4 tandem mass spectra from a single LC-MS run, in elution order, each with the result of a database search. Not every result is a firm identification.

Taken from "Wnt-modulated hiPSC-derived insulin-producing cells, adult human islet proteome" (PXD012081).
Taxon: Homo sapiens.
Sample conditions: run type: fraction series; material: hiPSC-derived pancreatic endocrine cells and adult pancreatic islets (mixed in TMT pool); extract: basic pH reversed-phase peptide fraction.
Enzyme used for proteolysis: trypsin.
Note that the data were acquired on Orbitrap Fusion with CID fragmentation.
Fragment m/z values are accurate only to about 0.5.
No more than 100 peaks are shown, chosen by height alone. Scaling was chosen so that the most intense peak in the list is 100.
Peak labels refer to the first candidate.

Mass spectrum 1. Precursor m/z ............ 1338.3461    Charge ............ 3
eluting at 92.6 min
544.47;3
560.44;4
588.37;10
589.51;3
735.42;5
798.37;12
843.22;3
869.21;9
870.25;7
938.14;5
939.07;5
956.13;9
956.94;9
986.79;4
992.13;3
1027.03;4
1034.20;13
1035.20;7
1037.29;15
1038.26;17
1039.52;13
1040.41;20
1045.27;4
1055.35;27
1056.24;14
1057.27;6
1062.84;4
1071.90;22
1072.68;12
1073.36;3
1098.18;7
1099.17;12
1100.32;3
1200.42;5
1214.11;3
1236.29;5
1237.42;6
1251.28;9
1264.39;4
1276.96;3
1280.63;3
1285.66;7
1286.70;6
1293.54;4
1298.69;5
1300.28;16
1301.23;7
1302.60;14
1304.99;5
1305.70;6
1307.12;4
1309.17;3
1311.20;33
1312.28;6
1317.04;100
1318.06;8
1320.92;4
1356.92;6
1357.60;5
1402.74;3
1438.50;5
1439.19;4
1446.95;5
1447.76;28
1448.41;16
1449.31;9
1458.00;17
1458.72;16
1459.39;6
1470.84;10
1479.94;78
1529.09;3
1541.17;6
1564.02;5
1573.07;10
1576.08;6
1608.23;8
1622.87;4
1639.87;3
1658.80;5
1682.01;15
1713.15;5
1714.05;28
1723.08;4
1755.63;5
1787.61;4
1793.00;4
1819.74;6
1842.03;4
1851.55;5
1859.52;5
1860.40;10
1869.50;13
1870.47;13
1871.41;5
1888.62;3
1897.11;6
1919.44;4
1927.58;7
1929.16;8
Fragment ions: b4 (588.37); b4 iso1 (589.51); y4 (735.42); b6 (798.37); b7 (869.21); b9 (1055.35); b9 iso1 (1056.24); y15 2+ (1071.90); y18 2+ (1200.42); y19 2+ (1251.28); y9 (1300.28); y9 iso1 (1301.23); y22 2+ (1402.74); b26 2+ (1458.00); y24 2+ (1479.94); y25 2+ (1529.09); y26 2+ (1573.07); y27 2+ (1608.23); b29 2+ (1639.87); y29 2+ (1713.15); y32 2+ (1842.03)
Proposed peptide: [TMT6plex]-TVGTPIASVPGSTN[Deamidated]TGTVPGSEK[TMT6plex]DSDSM[Oxidation]ETEEK[TMT6plex] - 75%; else something else - 25%

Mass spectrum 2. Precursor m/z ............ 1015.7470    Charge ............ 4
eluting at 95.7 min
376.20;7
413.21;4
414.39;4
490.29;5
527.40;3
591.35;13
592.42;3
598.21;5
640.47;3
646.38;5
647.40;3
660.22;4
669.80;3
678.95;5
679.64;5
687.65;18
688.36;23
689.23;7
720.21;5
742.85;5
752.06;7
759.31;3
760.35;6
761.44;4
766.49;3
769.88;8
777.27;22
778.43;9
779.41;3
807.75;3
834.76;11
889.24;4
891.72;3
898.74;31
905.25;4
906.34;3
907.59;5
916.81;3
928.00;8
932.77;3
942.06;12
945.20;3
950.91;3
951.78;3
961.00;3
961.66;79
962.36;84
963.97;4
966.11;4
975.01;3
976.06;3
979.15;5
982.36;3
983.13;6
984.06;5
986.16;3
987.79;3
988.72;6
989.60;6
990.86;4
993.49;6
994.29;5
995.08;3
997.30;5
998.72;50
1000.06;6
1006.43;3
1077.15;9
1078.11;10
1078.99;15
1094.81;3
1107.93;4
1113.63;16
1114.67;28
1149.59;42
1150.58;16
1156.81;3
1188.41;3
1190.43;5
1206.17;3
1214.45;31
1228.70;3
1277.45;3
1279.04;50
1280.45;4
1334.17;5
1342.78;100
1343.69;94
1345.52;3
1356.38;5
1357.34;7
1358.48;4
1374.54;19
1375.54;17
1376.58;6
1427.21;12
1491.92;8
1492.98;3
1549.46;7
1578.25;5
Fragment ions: y1 (376.20); y2 (490.29); y3 or b8 2+ (591.35); b4-NH3 (660.22); y11 2+ (687.65); y4 (720.21); y5-H2O (759.31); b9 2+ (769.88); y5 (777.27); y5 iso1 (778.43); b10 2+ (834.76); b11 2+ (898.74); b12 2+ (942.06); y16 2+ (951.78); y7 (962.36); b13 2+ (998.72); b14 2+ or y25-H2O 3+ (1078.99); b16 2+ (1149.59); y9-H2O (1188.41); b17 2+ (1214.45); y10 (1277.45); b18 2+ (1279.04); b19 2+ (1342.78); y11 (1374.54); y11 iso1 (1375.54)
Proposed peptide: [TMT6plex]-QTM[Oxidation]AEVFEK[TMT6plex]EQSIC[Carbamidomethyl]AAEEQPAEDGQGETNK[TMT6plex] isolated at M+2 - 50%; else [TMT6plex]-Q[Deamidated]TM[Oxidation]AEVFEK[TMT6plex]EQSIC[Carbamidomethyl]AAEEQPAEDGQGETNK[TMT6plex] isolated at M+1 - 35%; else [TMT6plex]-QTM[Oxidation]AEVFEK[TMT6plex]EQ[Deamidated]SIC[Carbamidomethyl]AAEEQPAEDGQGETNK[TMT6plex] isolated at M+1 - 10%
Organism: Homo sapiens

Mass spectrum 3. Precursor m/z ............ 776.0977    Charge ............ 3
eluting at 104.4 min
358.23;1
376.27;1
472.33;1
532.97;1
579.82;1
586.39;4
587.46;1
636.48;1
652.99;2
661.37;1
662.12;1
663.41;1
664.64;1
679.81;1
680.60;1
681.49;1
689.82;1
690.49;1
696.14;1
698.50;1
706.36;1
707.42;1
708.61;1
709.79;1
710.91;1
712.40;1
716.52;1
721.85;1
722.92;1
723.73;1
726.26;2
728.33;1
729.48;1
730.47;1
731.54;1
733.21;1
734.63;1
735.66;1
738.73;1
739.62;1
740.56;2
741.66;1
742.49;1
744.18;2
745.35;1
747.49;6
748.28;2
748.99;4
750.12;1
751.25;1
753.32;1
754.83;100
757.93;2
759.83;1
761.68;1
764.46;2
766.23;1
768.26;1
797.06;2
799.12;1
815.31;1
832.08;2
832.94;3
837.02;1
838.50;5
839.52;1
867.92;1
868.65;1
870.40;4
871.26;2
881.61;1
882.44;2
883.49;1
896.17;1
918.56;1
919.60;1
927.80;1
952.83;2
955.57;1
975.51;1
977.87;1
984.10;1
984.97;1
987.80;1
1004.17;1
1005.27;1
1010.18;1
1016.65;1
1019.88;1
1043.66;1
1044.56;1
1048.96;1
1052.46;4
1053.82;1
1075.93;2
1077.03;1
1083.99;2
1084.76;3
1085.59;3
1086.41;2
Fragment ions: b3 (586.39); b3 iso1 (587.46); b9 2+ (747.49); b11 2+ (832.94); y13 2+ (870.40)
Proposed peptide: [TMT6plex]-QLDFNSSK[TMT6plex]DVAVM[Oxidation]QLR isolated at M+1 - 55%; else something else - 45%

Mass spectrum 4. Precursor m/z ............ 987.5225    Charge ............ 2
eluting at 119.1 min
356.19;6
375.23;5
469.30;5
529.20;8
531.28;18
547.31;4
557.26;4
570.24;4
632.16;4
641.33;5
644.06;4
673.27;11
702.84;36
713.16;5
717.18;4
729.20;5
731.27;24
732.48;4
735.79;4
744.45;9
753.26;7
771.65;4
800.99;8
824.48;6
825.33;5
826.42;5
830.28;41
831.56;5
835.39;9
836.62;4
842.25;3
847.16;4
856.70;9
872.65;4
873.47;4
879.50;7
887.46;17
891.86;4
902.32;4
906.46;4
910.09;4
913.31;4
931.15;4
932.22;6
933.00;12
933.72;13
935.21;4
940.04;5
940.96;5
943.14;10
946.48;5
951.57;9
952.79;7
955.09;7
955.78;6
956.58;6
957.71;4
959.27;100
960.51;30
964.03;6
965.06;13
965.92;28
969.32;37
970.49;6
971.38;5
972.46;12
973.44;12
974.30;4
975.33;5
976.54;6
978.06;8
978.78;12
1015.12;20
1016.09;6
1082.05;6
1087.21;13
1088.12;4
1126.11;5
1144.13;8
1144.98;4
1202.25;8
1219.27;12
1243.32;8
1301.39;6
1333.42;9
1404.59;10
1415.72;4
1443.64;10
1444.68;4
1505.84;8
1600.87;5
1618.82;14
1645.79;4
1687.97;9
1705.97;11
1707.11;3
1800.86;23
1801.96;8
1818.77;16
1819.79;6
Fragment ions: y3 (356.19); y4 (469.30); b3 (531.28); y5 (570.24); b4 (632.16); y6 (641.33); b5-H2O (713.16); b5 (731.27); b6 (830.28); b7 (959.27); y9 (1015.12); y9 iso1 (1016.09); b9 (1219.27); b10 (1333.42); b11 (1404.59); y13 (1443.64); y13 iso1 (1444.68); b12 (1505.84); b13 (1618.82); y15 (1645.79); b14 (1705.97); b14 iso1 (1707.11); b15-H2O (1800.86); b15-H2O iso1 (1801.96); b15 (1818.77); b15 iso1 (1819.79)
Proposed peptide: [TMT6plex]-VSDTVVEPYNATLSIH - 99%
Theoretical neutral mass: 1973.0309 Da | Error: -0.2 ppm | Matched intensity: 39% | Organism: Homo sapiens | Specificity: one end was not made by the enzyme